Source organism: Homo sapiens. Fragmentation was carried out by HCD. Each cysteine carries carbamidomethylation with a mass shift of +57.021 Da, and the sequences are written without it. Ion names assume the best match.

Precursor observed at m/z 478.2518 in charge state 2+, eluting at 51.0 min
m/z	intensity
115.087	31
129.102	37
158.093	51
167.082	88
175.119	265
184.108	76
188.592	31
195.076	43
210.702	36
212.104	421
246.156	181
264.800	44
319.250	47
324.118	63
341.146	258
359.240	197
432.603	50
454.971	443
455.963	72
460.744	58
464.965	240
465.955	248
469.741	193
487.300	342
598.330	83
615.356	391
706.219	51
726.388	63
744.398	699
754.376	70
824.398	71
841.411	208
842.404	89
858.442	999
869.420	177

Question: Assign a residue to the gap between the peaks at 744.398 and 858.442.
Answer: The gap amounts to 114.044; the matching residue is asparagine (N) at residue mass 114.043.

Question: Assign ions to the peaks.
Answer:
m/z 175.119: y1
m/z 246.156: y2
m/z 359.240: y3
m/z 487.300: y4
m/z 615.356: y5
m/z 744.398: y6
m/z 858.442: y7
m/z 212.104: b2
m/z 341.146: b3
m/z 158.093: y1-NH3
m/z 598.330: y5-NH3
m/z 726.388: y6-H2O
m/z 841.411: y7-NH3
m/z 195.076: b2-NH3
m/z 324.118: b3-NH3
m/z 184.108: a2
m/z 469.741: parent-NH3++

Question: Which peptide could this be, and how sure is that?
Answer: {"PNEQQLAR": 0.99}

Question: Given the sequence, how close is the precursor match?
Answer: Since the calculated m/z is 478.2514, the error works out to +0.8 ppm.

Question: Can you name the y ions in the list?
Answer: y1, y2, y3, y4, y5, y6 and y7.

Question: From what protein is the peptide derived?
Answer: COP9 signalosome complex subunit 8 (COPS8, Q99627), residues 192 to 199.

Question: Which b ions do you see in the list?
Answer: b2 and b3.